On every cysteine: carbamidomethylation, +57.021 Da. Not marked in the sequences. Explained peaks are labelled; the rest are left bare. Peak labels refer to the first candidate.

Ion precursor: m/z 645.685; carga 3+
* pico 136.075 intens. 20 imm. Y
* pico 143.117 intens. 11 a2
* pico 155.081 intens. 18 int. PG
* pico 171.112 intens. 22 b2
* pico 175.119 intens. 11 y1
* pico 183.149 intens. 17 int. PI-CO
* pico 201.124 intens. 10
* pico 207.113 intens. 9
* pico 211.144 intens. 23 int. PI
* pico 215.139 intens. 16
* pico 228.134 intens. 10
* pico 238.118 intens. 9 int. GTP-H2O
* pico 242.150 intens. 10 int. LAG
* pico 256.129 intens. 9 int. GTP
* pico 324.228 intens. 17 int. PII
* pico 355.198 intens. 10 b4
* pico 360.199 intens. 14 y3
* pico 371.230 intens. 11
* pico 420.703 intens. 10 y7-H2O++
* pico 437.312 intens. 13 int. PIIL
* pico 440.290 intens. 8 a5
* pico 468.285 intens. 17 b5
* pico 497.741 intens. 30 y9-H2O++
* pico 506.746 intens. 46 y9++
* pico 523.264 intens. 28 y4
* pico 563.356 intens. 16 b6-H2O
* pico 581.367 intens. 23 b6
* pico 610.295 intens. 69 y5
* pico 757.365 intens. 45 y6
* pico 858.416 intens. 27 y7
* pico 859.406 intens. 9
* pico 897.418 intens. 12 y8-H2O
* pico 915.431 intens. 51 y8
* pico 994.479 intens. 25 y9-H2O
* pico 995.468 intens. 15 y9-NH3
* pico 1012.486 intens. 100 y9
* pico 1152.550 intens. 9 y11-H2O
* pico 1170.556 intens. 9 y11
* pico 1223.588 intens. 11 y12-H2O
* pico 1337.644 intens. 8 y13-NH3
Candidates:
  LGSPIILAGTPGTFSYANR - 0.99
PTMs: none
Chemical formula: C88H139N23O26
Source protein: tagatose-bisphosphate aldolase (gatY, B0MEG7)
Protein's organism: Anaerostipes caccae
Neutral mass: 1934.033 Da

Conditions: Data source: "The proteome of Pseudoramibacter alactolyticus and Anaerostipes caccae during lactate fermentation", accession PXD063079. Species in the dataset: Anaerostipes caccae and Pseudoramibacter alactolyticus. enzyme=trypsin. Note that the data were acquired on Q Exactive with HCD fragmentation.